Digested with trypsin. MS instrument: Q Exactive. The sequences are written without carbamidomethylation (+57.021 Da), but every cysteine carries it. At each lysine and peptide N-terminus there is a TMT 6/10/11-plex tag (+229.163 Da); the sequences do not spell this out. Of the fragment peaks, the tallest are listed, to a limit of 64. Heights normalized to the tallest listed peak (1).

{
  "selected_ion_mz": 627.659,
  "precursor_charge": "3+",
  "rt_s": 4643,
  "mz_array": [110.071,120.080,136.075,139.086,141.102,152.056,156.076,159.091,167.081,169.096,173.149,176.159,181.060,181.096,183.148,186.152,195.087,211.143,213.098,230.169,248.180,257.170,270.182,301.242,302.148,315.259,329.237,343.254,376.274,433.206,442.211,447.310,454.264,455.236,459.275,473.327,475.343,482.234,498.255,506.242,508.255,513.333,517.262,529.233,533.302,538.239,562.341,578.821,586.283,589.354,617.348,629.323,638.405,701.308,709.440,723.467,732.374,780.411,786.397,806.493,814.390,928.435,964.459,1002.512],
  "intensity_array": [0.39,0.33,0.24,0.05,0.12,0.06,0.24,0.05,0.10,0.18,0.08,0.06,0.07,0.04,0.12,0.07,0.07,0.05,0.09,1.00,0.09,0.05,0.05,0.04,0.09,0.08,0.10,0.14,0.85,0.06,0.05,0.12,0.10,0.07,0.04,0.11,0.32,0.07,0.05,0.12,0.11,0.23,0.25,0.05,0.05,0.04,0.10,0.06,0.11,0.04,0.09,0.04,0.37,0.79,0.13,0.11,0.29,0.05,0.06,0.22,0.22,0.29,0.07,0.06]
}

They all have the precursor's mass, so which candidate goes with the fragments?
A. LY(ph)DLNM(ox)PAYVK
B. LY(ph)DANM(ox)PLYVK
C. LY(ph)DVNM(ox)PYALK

Which one? A, LY(ph)DLNM(ox)PAYVK.

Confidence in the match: confident, 99%
What each peak is:
376.274  y1
475.343  y2
638.405  y3
709.440  y4
806.493  y5
343.254  b1
586.283  b2
701.308  b3
814.390  b4
928.435  b5
315.259  a1
786.397  a4
136.075  Imm-Y
230.169  intact tag